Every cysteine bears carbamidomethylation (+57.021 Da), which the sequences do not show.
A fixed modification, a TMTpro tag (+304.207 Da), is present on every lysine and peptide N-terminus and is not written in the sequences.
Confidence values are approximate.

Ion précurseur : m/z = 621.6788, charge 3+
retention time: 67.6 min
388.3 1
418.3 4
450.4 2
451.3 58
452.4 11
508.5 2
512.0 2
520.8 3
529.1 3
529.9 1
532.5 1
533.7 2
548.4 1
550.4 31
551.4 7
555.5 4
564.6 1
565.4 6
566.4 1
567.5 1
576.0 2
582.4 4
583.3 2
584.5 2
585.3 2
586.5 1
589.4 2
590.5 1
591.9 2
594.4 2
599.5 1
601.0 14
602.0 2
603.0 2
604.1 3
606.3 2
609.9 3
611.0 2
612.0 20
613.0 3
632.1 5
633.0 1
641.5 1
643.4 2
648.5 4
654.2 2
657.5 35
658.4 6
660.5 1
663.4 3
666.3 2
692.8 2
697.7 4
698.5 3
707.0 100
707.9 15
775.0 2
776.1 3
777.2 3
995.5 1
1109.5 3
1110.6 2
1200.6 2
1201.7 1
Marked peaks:
- y1, 451.3
- y2, 550.4
- y3, 663.4
- b1, 418.3
- b2, 565.4
- b7^2, 520.8
- b8^2, 601.0
- b9^2, 657.5
- b10^2, 707.0
- y1 isotope, 452.4
- y2 isotope, 551.4
- b2 isotope, 566.4
Peptide candidates:
  IFTGSDDCLVK | 99%
Modifications: only the fixed ones | Formula: C70[13C]14H137N15[15N]4O25S | Theoretical neutral mass: 1862.0105 Da | Mass error: +2.2 ppm | Matched intensity: 66% | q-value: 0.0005

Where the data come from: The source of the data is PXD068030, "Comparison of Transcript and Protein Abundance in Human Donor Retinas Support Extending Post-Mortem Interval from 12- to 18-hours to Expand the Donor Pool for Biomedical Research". Source organism: Homo sapiens. Recorded for this sample: material: retina (macular punch inferior to fovea); mixed in multiplex: post-mortem interval 12 h and 18 h, 7 donors; fraction: high pH fraction 30% acetonitrile. The proteins were cleaved with trypsin. Spectra were recorded on Orbitrap Eclipse using CID fragmentation. Fragments were measured at unit resolution, so match them within 0.5 m/z.